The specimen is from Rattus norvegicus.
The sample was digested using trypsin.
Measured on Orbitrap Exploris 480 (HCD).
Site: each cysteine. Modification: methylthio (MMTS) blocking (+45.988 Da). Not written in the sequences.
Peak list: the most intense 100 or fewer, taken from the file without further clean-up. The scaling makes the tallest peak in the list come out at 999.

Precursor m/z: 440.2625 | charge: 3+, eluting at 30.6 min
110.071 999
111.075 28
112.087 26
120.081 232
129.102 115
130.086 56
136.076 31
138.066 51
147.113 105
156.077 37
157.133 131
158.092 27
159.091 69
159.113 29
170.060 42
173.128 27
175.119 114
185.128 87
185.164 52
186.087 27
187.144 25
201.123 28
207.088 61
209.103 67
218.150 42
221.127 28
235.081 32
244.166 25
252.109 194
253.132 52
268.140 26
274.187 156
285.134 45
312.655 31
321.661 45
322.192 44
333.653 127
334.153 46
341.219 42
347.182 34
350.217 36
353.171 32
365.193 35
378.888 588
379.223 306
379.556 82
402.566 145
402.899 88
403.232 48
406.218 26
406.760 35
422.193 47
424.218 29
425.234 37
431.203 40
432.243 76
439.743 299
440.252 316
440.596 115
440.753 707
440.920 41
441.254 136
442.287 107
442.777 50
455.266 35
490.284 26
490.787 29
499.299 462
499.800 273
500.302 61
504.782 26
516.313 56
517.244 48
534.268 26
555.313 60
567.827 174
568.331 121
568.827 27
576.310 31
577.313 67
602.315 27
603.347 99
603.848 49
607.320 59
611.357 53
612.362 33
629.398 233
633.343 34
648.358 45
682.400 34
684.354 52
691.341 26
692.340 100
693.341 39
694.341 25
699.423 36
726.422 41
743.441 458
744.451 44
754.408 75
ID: LAHNAIASLRPR, almost certain, 99%
Theoretical neutral mass: 1317.7630 Da
Explained intensity: 41%
Bonds covered: 6 of 11
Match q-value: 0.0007
Stretches of unproven order: N4-A5, A7-P11
Explained peaks: immonium H = 110.07, y10+++ = 378.89, y9++ = 499.30, y10+++ M+1 = 379.22, y9++ M+1 = 499.80, y10++ = 567.83, y11+++ = 402.57, a2 = 157.13, y10++ M+1 = 568.33, y1 = 175.12, y11++ = 603.35, y11+++ M+1 = 402.90, b2 = 185.13, y10+++ M+2 = 379.56, y9++ M+2 = 500.30, y5-NH3 = 611.36, y11++ M+1 = 603.85, y6++ = 350.22, y6 = 699.42, y7++ = 406.76, y6-NH3 = 682.40, y5-NH3 M+1 = 612.36, y9-NH3++ = 490.79, immonium H M+1 = 111.08, y1-NH3 = 158.09, immonium R-NH3 = 112.09
Apparently also in the isolation window: HNLIEVR (2+), giving b2 = 252.11, y2 = 274.19, b3 = 365.19, y3 = 403.23, y4 = 516.31, b5 = 607.32, y5 = 629.40, y6 = 743.44